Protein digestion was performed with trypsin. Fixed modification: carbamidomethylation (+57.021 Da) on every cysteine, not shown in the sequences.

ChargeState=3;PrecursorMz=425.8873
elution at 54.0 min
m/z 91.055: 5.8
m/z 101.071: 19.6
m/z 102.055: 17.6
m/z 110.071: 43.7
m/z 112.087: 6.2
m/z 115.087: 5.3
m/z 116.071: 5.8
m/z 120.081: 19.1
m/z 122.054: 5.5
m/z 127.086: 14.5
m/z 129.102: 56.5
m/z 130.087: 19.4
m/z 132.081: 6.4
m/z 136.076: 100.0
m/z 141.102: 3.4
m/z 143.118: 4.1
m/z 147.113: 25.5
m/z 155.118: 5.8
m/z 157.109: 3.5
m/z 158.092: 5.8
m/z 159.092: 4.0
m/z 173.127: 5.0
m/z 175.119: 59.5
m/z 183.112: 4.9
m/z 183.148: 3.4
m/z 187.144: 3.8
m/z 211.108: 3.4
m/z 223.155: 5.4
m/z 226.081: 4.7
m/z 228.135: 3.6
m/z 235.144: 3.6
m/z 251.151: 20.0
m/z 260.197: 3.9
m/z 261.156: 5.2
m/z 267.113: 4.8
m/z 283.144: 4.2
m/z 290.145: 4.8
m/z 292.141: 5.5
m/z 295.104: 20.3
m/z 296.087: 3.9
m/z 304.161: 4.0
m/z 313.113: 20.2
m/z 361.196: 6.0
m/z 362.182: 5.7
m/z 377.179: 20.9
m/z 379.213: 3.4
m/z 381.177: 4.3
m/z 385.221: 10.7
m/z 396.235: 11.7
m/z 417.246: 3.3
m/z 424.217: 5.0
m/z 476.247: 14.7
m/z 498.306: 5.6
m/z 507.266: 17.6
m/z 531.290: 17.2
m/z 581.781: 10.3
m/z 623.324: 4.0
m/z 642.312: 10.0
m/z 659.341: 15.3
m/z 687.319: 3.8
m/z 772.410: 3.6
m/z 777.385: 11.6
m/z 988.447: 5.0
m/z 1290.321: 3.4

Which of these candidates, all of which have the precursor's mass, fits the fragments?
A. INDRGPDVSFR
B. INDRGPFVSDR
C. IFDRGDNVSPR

The peptide is INDRGPFVSDR (B).

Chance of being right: 99%
Peak assignments: 175.119: y(1) | 290.145: y(2) | 377.179: y(3) | 476.247: y(4) | 623.324: y(5) | 777.385: y(7) | 581.781: y(10)^2 | 228.135: b(2) | 157.109: y(1)-H2O | 158.092: y(1)-NH3 | 211.108: b(2)-NH3 | 112.087: Imm-R-NH3 | 120.081: Imm-F